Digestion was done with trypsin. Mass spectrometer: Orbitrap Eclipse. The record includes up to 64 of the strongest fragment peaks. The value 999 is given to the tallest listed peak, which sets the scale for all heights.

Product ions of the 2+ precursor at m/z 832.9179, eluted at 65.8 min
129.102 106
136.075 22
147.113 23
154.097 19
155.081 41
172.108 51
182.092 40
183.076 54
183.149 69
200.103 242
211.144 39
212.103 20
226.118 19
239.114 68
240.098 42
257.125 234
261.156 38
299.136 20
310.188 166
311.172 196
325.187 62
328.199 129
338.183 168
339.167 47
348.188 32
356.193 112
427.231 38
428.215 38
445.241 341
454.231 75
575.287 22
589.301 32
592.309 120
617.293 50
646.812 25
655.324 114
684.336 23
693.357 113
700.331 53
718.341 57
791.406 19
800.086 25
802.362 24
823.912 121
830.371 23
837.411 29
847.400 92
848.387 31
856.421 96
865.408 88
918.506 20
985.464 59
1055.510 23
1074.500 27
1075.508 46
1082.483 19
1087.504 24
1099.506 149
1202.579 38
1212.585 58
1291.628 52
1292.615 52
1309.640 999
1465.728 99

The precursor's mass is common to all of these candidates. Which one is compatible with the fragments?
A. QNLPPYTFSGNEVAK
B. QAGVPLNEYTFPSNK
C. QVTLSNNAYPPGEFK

B; QAGVPLNEYTFPSNK. Matched b and y fragment ions: 5 for A, 16 for B and 2 for C.

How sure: 99%
Peak annotations: {"y11": 1309.640, "y4": 445.241, "b2": 200.103, "b3": 257.125, "b4-18": 338.183, "y9": 1099.506, "a4": 328.199, "precursor-18^2": 823.912, "y5": 592.309, "y11^2": 655.324, "y6": 693.357, "b4": 356.193, "y1-18": 129.102, "y13": 1465.728, "y7": 856.421, "PLNE internal": 454.231, "PL-28 internal": 183.149, "b3-18": 239.114, "PLN internal": 325.187, "y8": 985.464, "y10": 1212.585, "PLNEYT internal": 718.341, "b2-17": 183.076, "y11-18": 1291.628, "y11-17": 1292.615, "a2": 172.108, "PLNEY internal": 617.293, "b4-17": 339.167, "b3-17": 240.098, "b2-18": 182.092, "PL internal": 211.144, "y4-17": 428.215, "y4-18": 427.231, "b11-18": 1202.579, "y2": 261.156, "y3": 348.188, "y11-17^2": 646.812, "b10-18": 1055.510, "y1": 147.113, "y5-17": 575.287, "Y immonium": 136.075, "PSN internal": 299.136, "b8-18": 791.406, "y9-17": 1082.483}